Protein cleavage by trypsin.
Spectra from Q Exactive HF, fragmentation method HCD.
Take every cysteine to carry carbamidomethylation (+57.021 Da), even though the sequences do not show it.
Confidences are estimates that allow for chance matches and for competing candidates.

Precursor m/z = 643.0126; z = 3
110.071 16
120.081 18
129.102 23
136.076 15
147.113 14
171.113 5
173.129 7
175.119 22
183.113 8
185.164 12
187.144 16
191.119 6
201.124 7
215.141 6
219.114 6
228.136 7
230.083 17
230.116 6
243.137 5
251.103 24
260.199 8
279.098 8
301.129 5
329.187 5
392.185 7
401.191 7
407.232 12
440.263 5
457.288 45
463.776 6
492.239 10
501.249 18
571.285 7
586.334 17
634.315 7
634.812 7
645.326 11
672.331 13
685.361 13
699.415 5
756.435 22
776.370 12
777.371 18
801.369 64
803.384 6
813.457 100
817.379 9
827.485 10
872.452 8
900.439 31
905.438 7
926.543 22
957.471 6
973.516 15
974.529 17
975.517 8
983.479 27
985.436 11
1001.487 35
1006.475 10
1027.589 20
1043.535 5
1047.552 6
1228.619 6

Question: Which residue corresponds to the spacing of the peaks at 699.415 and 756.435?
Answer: A difference of 57.020 is observed; it matches glycine (G), residue mass 57.021.

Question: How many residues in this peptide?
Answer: A total of 18 residues.

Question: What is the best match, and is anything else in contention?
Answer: VRGEETEVTIGGLEPGRK - 0.99

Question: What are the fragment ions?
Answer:
y1: 147.113
y4: 457.288
y5: 586.334
y6: 699.415
y7: 756.435
y8: 813.457
y8 2+: 407.232
y9: 926.543
y9 2+: 463.776
y10: 1027.589
b5: 571.285
b6: 672.331
b7: 801.369
b7 2+: 401.191
b8: 900.439
b9: 1001.487
b9 2+: 501.249
b12: 1228.619
y1-H2O: 129.102
y4-NH3: 440.263
b2-NH3 2+: 120.081
b7-H2O 2+: 392.185
b9-H2O: 983.479
b9-H2O 2+: 492.239
a8: 872.452
internal-IG: 171.113
internal-VT-CO: 173.129
internal-VT-H2O: 183.113
internal-TI-CO: 187.144
internal-VT: 201.124
internal-TI: 215.141
internal-IGG: 228.136

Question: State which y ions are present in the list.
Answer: y1, y4, y5, y6, y7, y8, y9 and y10.

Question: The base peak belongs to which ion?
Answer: The identity of the m/z 813.457 peak is y8: the last 8 residues (GGLEPGRK), charge 1+.